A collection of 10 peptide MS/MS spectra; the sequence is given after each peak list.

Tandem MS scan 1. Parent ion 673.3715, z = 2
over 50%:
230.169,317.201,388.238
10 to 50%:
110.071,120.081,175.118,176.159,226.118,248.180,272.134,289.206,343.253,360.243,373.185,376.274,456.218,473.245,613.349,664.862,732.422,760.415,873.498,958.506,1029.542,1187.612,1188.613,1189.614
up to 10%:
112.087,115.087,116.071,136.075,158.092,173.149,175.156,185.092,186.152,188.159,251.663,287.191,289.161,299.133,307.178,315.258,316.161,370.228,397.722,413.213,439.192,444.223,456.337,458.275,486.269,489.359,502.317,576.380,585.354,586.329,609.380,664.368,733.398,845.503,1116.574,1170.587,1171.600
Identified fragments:
- 175.118: y1 +R
- 289.161: y2 +N
- 473.245: y4 +PS
- 586.329: y5 +I
- 733.398: y6 +F
- 958.506: y8 +PQ
- 1029.542: y9 +A
- 317.201: b1 +[TMT6plex]-S
- 388.238: b2 +A
- 613.349: b4 +PQ
- 760.415: b5 +F
- 873.498: b6 +I
- 158.092: y1-NH3
- 272.134: y2-NH3
- 456.218: y4-NH3
- 370.228: b2-H2O
- 289.206: a1
- 360.243: a2
- 585.354: a4
- 732.422: a5
- 845.503: a6
- 664.368: parent-H2O++
- 664.862: parent-NH3++
- 185.092: internal-PS
- 226.118: internal-PQ
- 299.133: internal-PSN
- 373.185: internal-PQF
- 444.223: internal-APQF
- 486.269: internal-PQFI
- 112.087: immonium R-NH3
- 120.081: immonium F
- 230.169: whole tag
Peptide candidates:
1) [TMT6plex]-SAPQFIPSNR (99%)
Mods: a TMT 6/10/11-plex tag on the N-terminus | Mass error: -5.1 ppm | Matched intensity: 72%

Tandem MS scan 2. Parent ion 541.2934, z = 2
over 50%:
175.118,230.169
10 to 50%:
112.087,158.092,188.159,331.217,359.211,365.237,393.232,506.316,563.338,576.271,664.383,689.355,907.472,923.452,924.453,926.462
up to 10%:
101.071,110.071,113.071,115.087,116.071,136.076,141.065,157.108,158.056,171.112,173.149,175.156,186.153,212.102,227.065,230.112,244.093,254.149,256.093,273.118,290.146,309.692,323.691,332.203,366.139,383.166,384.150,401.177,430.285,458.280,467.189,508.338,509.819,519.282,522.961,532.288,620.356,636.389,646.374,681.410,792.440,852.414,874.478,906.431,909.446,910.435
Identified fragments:
- 175.118: y1 +R
- 290.146: y2 +D
- 576.271: y5 +GTQ
- 689.355: y6 +L
- 393.232: b1 +[TMT6plex]-Y
- 506.316: b2 +L
- 563.338: b3 +G
- 664.383: b4 +T
- 792.440: b5 +Q
- 907.472: b6 +D
- 157.108: y1-H2O
- 158.092: y1-NH3
- 273.118: y2-NH3
- 401.177: y3-NH3
- 646.374: b4-H2O
- 365.237: a1
- 636.389: a4
- 532.288: parent-H2O++
- 171.112: internal-LG
- 212.102: internal-TQ-H2O
- 230.112: internal-TQ
- 244.093: internal-QD
- 101.071: immonium Q
- 112.087: immonium R-NH3
- 136.076: immonium Y
- 230.169: whole tag
Peptide candidates:
1) [TMT6plex]-YLGTQDR (99%)
Mods: a TMT 6/10/11-plex tag on the N-terminus | Mass error: -4.1 ppm | Matched intensity: 66%

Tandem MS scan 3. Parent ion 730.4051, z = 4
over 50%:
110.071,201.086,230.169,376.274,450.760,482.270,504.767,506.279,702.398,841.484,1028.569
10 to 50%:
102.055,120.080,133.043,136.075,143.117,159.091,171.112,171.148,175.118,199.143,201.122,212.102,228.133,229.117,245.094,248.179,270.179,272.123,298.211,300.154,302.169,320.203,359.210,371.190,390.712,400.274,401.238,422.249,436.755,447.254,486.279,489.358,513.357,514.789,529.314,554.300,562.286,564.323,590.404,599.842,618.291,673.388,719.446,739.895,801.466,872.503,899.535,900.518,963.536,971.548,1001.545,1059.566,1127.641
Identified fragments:
- 175.118: y1 +R
- 841.484: y7
- 1059.566: y19++
- 359.210: b1 +[TMT6plex]-E
- 506.279: b2 +F
- 702.398: b4 +PV
- 801.466: b5 +V
- 872.503: b6 +A
- 1001.545: b7 +E
- 270.179: internal-VVA
- 300.154: internal-VAE
- 102.055: immonium E
- 110.071: immonium H
- 120.080: immonium F
- 230.169: whole tag
Peptide candidates:
1) [TMT6plex]-EFPVVAEVVEISQGNHLPQSILQR (90%)
Mods: a TMT 6/10/11-plex tag on the N-terminus | Mass error: +1.7 ppm | Matched intensity: 30%
Probable co-eluting peptide: [TMT6plex]-GLLC[Carbamidomethyl]GLGAGVAEAVVVVC[Carbamidomethyl]PM[Oxidation]ETIK[TMT6plex] [z=4] - y1 376.274, b2 400.274, y2 489.358, b3 513.357, y3 590.404, b4 673.388, y4 719.446, b7 900.518, y6 963.536, b8 971.548, b9 1028.569, b10 1127.641

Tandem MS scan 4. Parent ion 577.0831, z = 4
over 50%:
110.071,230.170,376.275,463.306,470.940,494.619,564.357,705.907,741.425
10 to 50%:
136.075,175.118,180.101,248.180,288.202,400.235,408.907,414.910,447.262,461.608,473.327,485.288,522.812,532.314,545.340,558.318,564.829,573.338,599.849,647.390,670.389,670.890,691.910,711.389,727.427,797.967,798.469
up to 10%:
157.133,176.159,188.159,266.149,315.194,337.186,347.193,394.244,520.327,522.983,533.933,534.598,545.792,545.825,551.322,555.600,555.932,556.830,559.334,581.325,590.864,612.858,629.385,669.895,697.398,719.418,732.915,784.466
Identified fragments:
- 376.275: y1 +K[TMT6plex]
- 463.306: y2 +S
- 564.357: y3 +T
- 711.389: y4 +M[Oxidation]
- 558.318: b3 +[TMT6plex]-RGD
- 522.812: b5++ +K[TMT6plex]E
- 573.338: b6++ +T
- 414.910: b7+++ +P
- 670.389: b8++ +P
- 447.262: b8+++
- 705.907: b9++ +A
- 470.940: b9+++
- 741.425: b10++ +A
- 494.619: b10+++
- 797.967: b11++ +L
- 581.325: b12+++ +M[Oxidation]
- 647.390: y4-CH4SO
- 347.193: y4-H2O++
- 612.858: b7-H2O++
- 697.398: b9-NH3++
- 732.915: b10-NH3++
- 266.149: internal-PPA
- 337.186: internal-PPAA
- 230.170: whole tag
- 670.890: b8++ 13C
- 798.469: b11++ 13C
Peptide candidates:
1) [TMT6plex]-RGDK[TMT6plex]ETPPAALM[Oxidation]TSK[TMT6plex] (99%)
Mods: a TMT 6/10/11-plex tag on the N-terminus, a TMT 6/10/11-plex tag on K4, oxidation on M12 and a TMT 6/10/11-plex tag on K15 | Mass error: -2.0 ppm | Matched intensity: 62%

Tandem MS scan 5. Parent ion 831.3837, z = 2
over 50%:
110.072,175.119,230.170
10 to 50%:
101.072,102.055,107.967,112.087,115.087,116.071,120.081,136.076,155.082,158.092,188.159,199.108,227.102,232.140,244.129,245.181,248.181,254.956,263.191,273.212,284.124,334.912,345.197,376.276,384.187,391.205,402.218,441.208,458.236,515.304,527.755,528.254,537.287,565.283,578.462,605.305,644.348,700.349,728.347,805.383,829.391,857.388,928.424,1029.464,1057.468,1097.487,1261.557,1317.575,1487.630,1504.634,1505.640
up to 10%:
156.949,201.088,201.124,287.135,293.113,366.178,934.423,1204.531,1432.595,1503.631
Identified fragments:
- 175.119: y1 +R
- 458.236: y4 +GPE
- 605.305: y5 +F
- 805.383: y7 +AE
- 934.423: y8 +E
- 1097.487: y9 +Y
- 1317.575: y11 +GY
- 345.197: b1 +[TMT6plex]-D
- 402.218: b2 +G
- 565.283: b3 +Y
- 728.347: b4 +Y
- 857.388: b5 +E
- 928.424: b6 +A
- 1057.468: b7 +E
- 1204.531: b8 +F
- 1261.557: b9 +G
- 158.092: y1-NH3
- 287.135: y2-NH3
- 384.187: y3-NH3
- 441.208: y4-NH3
- 537.287: a3
- 700.349: a4
- 829.391: a5
- 155.082: internal-GP
- 199.108: internal-PE-CO
- 201.088: internal-EA
- 227.102: internal-PE
- 284.124: internal-GPE
- 293.113: internal-YE
- 102.055: immonium E
- 112.087: immonium R-NH3
- 120.081: immonium F
- 136.076: immonium Y
- 230.170: whole tag
Peptide candidates:
1) [TMT6plex]-DGYYEAEFGPER (99%)
Mods: a TMT 6/10/11-plex tag on the N-terminus | Mass error: -2.6 ppm | Matched intensity: 66%

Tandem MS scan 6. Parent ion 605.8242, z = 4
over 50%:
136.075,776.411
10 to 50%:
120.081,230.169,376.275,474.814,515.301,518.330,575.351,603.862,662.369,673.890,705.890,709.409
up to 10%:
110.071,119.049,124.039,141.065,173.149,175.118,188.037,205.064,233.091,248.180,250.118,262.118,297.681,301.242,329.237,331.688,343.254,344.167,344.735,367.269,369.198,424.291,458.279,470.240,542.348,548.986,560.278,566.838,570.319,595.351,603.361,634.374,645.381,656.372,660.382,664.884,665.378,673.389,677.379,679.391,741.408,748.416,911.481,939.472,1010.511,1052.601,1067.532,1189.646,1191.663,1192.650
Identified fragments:
- 376.275: y1 +K[TMT6plex]
- 367.269: y2++ +K[TMT6plex]
- 424.291: y3++ +N
- 474.814: y4++ +T
- 518.330: y5++ +S
- 575.351: y6++ +N
- 603.862: y7++ +G
- 677.379: y8++ +M[Oxidation]
- 705.890: y9++ +G
- 741.408: y10++ +A
- 329.237: b1 +[TMT6plex]-V
- 458.279: b2 +E
- 515.301: b3 +G
- 662.369: b4 +F
- 776.411: b5 +N
- 939.472: b6 +Y
- 1010.511: b7 +A
- 1067.532: b8 +G
- 566.838: y6-NH3++
- 595.351: y7-NH3++
- 645.381: y8-CH4SO++
- 673.890: y9-CH4SO++
- 709.409: y10-CH4SO++
- 301.242: a1
- 634.374: a4
- 748.416: a5
- 911.481: a6
- 205.064: internal-GM[Oxidation]
- 262.118: internal-FN
- 660.382: internal-STNK[TMT6plex]
- 120.081: immonium F
- 136.075: immonium Y
- 230.169: whole tag
Peptide candidates:
1) [TMT6plex]-VEGFNYAGM[Oxidation]GNSTNK[TMT6plex]K[TMT6plex] (99%)
Mods: a TMT 6/10/11-plex tag on the N-terminus, oxidation on M9, a TMT 6/10/11-plex tag on K15 and a TMT 6/10/11-plex tag on K16 | Mass error: -4.0 ppm | Matched intensity: 83%

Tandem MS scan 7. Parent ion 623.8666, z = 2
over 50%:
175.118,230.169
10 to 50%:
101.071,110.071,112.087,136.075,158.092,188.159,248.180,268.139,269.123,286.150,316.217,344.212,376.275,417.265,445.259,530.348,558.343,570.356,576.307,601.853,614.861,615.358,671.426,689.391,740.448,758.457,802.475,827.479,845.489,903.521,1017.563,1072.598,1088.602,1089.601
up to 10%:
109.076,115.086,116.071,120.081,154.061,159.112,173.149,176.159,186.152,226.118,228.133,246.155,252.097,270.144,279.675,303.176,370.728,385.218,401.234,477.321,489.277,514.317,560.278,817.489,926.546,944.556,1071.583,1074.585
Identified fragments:
- 175.118: y1 +R
- 303.176: y2 +Q
- 489.277: y4 +SV
- 576.307: y5 +S
- 689.391: y6 +L
- 802.475: y7 +L
- 903.521: y8 +T
- 344.212: b1 +[TMT6plex]-N
- 445.259: b2 +T
- 558.343: b3 +L
- 671.426: b4 +L
- 758.457: b5 +S
- 845.489: b6 +S
- 944.556: b7 +V
- 158.092: y1-NH3
- 286.150: y2-NH3
- 385.218: y3-NH3
- 740.448: b5-H2O
- 827.479: b6-H2O
- 926.546: b7-H2O
- 316.217: a1
- 417.265: a2
- 530.348: a3
- 817.489: a6
- 614.861: parent-H2O++
- 615.358: parent-NH3++
- 228.133: internal-VQ
- 101.071: immonium Q
- 112.087: immonium R-NH3
- 230.169: whole tag
Peptide candidates:
1) [TMT6plex]-NTLLSSVQR (99%)
Mods: a TMT 6/10/11-plex tag on the N-terminus | Mass error: -4.6 ppm | Matched intensity: 63%

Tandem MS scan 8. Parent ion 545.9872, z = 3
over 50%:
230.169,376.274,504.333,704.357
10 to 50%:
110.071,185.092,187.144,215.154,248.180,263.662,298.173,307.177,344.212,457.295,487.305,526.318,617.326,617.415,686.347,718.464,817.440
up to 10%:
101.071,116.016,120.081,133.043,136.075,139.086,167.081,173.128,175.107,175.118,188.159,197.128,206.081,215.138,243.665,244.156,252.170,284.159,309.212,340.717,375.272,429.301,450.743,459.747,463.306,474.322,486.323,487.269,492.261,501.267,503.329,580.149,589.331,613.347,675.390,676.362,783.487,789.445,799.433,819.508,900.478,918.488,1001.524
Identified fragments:
- 376.274: y1 +K[TMT6plex]
- 504.333: y2 +Q
- 617.415: y3 +I
- 309.212: y3++
- 718.464: y4 +T
- 819.508: y5 +T
- 344.212: b1 +[TMT6plex]-N
- 457.295: b2 +I
- 617.326: b3 +C[Carbamidomethyl]
- 704.357: b4 +S
- 817.440: b5 +L
- 918.488: b6 +T
- 486.323: y2-H2O
- 487.305: y2-NH3
- 244.156: y2-NH3++
- 686.347: b4-H2O
- 799.433: b5-H2O
- 900.478: b6-H2O
- 1001.524: b7-H2O
- 429.301: a2
- 589.331: a3
- 676.362: a4
- 789.445: a5
- 187.144: internal-LT-CO
- 197.128: internal-LT-H2O
- 215.138: internal-LT
- 101.071: immonium Q
- 133.043: immonium C(cam)
- 230.169: whole tag
Peptide candidates:
1) [TMT6plex]-NIC[Carbamidomethyl]SLTTIQK[TMT6plex] (99%)
Mods: a TMT 6/10/11-plex tag on the N-terminus, carbamidomethylation on C3 and a TMT 6/10/11-plex tag on K10 | Mass error: -2.0 ppm | Matched intensity: 72%

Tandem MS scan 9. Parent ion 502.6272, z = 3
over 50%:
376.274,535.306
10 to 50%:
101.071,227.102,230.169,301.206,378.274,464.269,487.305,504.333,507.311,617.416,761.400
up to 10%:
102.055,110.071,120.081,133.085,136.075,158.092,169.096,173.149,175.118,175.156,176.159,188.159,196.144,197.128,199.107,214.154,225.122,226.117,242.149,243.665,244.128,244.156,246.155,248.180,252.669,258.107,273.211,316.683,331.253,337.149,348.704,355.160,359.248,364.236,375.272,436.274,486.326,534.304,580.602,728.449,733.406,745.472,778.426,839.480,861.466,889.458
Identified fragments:
- 376.274: y1 +K[TMT6plex]
- 504.333: y2 +Q
- 252.669: y2++
- 617.416: y3 +L
- 745.472: y4 +Q
- 301.206: b1 +[TMT6plex]-A
- 464.269: b2 +Y
- 535.306: b3 +A
- 761.400: b5 +PE
- 889.458: b6 +Q
- 359.248: y1-NH3
- 487.305: y2-NH3
- 244.156: y2-NH3++
- 728.449: y4-NH3
- 273.211: a1
- 436.274: a2
- 507.311: a3
- 733.406: a5
- 861.466: a6
- 169.096: internal-AP
- 199.107: internal-PE-CO
- 214.154: internal-QL-CO
- 227.102: internal-PE
- 242.149: internal-QL
- 258.107: internal-EQ
- 337.149: internal-PEQ-H2O
- 355.160: internal-PEQ
- 101.071: immonium Q
- 102.055: immonium E
- 136.075: immonium Y
- 230.169: whole tag
Peptide candidates:
1) [TMT6plex]-AYAPEQLQK[TMT6plex] (99%)
Mods: a TMT 6/10/11-plex tag on the N-terminus and a TMT 6/10/11-plex tag on K9 | Mass error: -3.8 ppm | Matched intensity: 82%

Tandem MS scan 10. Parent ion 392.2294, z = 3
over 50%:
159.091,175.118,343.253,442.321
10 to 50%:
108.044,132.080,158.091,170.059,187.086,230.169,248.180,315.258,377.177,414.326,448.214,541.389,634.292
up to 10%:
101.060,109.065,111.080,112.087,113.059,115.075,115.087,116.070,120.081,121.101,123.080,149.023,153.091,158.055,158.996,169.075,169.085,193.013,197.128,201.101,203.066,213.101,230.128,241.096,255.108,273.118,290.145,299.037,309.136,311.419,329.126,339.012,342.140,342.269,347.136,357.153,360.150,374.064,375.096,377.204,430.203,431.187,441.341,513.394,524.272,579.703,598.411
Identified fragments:
- 175.118: y1 +R
- 290.145: y2 +D
- 377.177: y3 +S
- 448.214: y4 +A
- 634.292: y5 +W
- 343.253: b1 +[TMT6plex]-L
- 442.321: b2 +V
- 541.389: b3 +V
- 158.091: y1-NH3
- 273.118: y2-NH3
- 360.150: y3-NH3
- 430.203: y4-H2O
- 431.187: y4-NH3
- 309.136: y5-NH3++
- 315.258: a1
- 414.326: a2
- 513.394: a3
- 203.066: internal-SD
- 112.087: immonium R-NH3
- 159.091: immonium W
- 230.169: whole tag
Peptide candidates:
1) [TMT6plex]-LVVWASDR (99%)
Mods: a TMT 6/10/11-plex tag on the N-terminus | Mass error: -3.8 ppm | Matched intensity: 74%

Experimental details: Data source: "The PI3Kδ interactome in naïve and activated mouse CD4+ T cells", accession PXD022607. The origin of the sample is Mus musculus. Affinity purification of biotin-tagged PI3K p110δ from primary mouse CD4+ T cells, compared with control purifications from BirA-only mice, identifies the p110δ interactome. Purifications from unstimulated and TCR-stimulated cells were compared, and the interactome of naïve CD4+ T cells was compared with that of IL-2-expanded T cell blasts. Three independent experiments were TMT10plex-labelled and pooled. Recorded for this sample: material: CD4+ T cell blasts; extract: streptavidin affinity purification; mixed: p110δ-AviTag vs control pull-down, unstimulated vs TCR-stimulated. Proteolytic enzyme: trypsin. MS2 spectra: HCD, acquired on Q Exactive Plus.